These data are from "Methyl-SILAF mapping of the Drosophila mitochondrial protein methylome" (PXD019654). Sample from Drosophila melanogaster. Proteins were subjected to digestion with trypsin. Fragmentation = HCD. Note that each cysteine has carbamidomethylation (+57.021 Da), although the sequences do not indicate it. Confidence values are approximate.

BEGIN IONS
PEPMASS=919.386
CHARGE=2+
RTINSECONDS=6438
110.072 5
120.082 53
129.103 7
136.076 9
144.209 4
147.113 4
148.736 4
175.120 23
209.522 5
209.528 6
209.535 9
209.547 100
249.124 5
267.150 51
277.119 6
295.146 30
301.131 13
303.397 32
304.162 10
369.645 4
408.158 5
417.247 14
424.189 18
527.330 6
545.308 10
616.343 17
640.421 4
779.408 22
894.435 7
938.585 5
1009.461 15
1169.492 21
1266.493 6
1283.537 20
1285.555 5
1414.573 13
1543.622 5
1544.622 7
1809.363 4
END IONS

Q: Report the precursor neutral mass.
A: The calculation (m/z − 1.00728) × 2 returns 1836.757 Da.

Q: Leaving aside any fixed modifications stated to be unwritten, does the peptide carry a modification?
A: Nope.

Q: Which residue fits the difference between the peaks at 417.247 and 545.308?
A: The interval measures 128.061 and matches glutamine (Q), residue mass 128.059.

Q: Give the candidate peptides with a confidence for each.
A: FFEMNCDDYAQIER [99%]

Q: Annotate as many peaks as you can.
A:
- 120.082: immonium F
- 136.076: immonium Y
- 175.120: y1
- 249.124: FE-CO internal
- 267.150: a2
- 277.119: FE internal
- 295.146: b2
- 304.162: y2
- 408.158: FEM internal
- 417.247: y3
- 424.189: b3
- 545.308: y4
- 616.343: y5
- 779.408: y6
- 894.435: y7
- 1009.461: y8
- 1169.492: y9
- 1283.537: y10
- 1414.573: y11
- 1543.622: y12
- 1544.622: y12 iso1